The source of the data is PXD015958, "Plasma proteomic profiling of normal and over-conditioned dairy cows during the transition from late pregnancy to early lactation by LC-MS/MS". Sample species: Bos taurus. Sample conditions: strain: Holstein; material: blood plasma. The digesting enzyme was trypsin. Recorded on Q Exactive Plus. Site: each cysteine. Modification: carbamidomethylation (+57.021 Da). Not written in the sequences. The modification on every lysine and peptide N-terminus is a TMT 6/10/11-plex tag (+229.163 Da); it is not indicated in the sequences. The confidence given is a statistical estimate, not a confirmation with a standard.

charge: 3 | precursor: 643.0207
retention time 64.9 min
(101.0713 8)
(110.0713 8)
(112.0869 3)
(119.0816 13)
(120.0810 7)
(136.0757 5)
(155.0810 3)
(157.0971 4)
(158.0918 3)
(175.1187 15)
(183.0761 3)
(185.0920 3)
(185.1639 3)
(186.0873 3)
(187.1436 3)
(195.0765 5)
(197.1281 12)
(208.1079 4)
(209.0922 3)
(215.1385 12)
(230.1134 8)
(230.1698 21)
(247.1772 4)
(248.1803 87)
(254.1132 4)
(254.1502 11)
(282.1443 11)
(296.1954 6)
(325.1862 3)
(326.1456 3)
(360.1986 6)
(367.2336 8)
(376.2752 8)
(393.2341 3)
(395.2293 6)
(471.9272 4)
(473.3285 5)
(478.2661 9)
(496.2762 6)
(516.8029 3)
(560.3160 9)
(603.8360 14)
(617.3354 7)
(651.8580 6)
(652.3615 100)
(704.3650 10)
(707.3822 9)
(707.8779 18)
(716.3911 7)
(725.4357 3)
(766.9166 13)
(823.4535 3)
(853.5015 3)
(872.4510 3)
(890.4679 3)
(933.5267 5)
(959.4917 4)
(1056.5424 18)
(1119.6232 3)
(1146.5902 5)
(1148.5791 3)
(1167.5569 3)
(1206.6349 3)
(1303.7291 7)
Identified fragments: 175.1187 y1; 360.1986 y3; 560.3160 y5; 617.3354 y6; 704.3650 y7; 890.4679 y9; 853.5015 b6; 158.0918 y1-NH3; 872.4510 y9-H2O; 959.4917 y10-H2O; 1056.5424 y11-H2O; 725.4357 b5-NH3; 933.5267 b7-NH3; 101.0713 Q immonium; 112.0869 R-NH3 immonium; 230.1698 tag ion
Best hit: QAVLTQ(-nh3)PSSVSGSLGQR
Assignment confidence: 0.20
Lower-ranked matches: Q(-nh3)AVLTQPSSVSGSLGQR (0.15); anything else (0.65)
The doubt is over which residue is modified.